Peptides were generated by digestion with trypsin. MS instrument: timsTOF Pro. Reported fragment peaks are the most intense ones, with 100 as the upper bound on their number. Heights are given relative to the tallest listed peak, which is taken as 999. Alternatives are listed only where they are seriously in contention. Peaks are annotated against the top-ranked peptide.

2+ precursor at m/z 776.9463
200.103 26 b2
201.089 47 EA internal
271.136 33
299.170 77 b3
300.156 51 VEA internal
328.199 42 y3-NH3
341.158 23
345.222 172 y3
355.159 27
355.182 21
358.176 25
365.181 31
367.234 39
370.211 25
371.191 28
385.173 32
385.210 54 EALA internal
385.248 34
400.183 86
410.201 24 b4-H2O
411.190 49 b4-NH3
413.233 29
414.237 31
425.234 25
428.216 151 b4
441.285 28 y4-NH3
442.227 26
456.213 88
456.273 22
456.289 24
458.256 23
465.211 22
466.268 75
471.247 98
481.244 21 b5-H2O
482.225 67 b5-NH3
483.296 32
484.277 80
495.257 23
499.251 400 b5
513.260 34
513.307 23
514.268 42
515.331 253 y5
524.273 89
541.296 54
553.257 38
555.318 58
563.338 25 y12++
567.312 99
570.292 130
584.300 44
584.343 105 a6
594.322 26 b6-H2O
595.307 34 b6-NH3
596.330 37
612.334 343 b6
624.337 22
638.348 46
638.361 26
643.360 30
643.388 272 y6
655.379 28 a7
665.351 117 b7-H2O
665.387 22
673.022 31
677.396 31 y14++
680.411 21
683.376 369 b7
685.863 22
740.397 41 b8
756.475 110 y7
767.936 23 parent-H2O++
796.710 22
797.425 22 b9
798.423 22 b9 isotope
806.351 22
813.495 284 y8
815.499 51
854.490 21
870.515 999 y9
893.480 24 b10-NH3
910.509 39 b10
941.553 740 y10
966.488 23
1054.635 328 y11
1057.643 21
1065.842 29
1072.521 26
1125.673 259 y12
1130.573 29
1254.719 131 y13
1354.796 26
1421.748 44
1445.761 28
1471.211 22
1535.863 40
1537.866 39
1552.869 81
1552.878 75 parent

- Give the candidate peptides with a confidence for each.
  1. AQVEALAGGLQGLGLR (0.99)